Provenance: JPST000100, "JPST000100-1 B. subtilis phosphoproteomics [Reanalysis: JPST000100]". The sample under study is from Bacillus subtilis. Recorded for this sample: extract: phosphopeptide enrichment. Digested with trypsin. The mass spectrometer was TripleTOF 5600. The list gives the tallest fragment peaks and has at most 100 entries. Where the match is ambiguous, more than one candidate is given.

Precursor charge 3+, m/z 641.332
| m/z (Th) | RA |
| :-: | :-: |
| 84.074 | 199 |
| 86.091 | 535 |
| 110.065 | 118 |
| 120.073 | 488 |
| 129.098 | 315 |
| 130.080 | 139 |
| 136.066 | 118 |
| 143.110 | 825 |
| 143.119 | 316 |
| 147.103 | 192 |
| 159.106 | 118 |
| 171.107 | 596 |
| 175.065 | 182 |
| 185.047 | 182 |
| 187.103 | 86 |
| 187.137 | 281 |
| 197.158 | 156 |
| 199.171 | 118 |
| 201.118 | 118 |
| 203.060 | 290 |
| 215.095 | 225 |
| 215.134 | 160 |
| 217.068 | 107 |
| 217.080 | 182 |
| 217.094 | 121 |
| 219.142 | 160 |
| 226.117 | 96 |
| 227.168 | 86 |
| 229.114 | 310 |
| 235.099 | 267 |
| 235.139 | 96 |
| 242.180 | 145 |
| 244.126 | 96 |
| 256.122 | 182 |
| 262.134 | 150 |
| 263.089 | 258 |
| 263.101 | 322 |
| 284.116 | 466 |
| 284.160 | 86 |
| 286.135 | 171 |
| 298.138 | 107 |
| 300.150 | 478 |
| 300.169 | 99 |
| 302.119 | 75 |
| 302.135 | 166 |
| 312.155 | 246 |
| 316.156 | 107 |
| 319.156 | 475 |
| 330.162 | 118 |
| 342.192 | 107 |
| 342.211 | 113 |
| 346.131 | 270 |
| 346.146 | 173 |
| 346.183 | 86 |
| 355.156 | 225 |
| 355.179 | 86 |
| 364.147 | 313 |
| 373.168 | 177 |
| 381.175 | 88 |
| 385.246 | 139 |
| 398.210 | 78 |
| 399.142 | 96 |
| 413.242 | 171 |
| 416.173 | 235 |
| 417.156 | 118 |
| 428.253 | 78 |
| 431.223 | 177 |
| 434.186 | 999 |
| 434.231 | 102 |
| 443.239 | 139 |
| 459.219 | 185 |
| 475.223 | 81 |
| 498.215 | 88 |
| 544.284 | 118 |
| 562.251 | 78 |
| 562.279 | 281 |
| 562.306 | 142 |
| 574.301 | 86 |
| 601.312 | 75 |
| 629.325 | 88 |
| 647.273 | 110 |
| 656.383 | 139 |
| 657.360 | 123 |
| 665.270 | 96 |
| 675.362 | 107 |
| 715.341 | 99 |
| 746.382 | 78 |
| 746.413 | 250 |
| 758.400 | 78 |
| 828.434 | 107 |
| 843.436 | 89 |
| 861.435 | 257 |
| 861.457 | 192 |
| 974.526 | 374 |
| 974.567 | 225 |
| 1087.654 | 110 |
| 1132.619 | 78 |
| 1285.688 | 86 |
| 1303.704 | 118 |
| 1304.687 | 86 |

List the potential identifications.
AVDSVFDTILDALKN[Deamidated]GDK
Probability: 95%

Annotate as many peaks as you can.
143.119 = a2 | 244.126 = y2-18 | 262.134 = y2 | 286.135 = b3 | 302.135 = y3-17 | 312.155 = internal-DTI-18 | 319.156 = y3 | 330.162 = internal-DTI | 355.156 = b4-18 | 364.147 = internal-FDT | 373.168 = b4 | 416.173 = y4-18 | 417.156 = y4-17 | 431.223 = y8^2+ | 434.186 = y4 | 562.279 = y5 | 657.360 = y6-18 | 675.362 = y6 | 746.413 = y7 | 843.436 = y8-18 | 861.435 = y8 | 974.526 = y9 | 1285.688 = y12-18